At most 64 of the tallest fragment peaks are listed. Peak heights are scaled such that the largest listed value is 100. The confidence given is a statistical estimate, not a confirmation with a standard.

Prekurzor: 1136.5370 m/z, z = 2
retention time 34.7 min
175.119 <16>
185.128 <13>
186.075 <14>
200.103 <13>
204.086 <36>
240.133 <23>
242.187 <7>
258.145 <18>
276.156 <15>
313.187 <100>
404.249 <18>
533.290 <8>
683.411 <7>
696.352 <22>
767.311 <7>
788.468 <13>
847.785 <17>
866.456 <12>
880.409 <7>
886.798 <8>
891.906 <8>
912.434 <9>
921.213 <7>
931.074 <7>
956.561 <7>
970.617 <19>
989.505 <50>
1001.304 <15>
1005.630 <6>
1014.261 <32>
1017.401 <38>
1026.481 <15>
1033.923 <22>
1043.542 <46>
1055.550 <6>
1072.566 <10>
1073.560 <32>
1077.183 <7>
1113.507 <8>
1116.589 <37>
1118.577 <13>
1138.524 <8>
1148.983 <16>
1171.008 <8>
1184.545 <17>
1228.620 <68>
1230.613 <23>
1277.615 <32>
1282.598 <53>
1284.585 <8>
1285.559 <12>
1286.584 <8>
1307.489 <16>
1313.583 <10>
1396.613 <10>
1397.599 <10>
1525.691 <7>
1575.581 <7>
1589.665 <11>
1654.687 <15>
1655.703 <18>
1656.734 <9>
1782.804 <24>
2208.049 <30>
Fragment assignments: 276.156 [y2] | 404.249 [y3] | 533.290 [y4] | 696.352 [y5] | 912.434 [y7] | 1026.481 [y8] | 1113.507 [y9] | 1184.545 [y10] | 1313.583 [y11] | 1589.665 [y13] | 185.128 [b2] | 313.187 [b3] | 683.411 [b6] | 258.145 [y2-H2O] | 1782.804 [y15-CH4SO]
Top hit: IAQIKEEM(+15.99)EASNSEYEKEK
P(correct): 0.99
Modified residues: oxidation on M8
Theoretical neutral mass: 2271.0577 Da
Precursor mass error: +0.8 ppm
Intensity explained: 25%
Bonds covered: 12 of 18
Neutral mass: 2271.059 Da

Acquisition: Organism(s): Schistosoma mansoni. Experimental condition: material: male head; time: adult, 45 days after mouse infection; sex: male. Digestion was done with trypsin.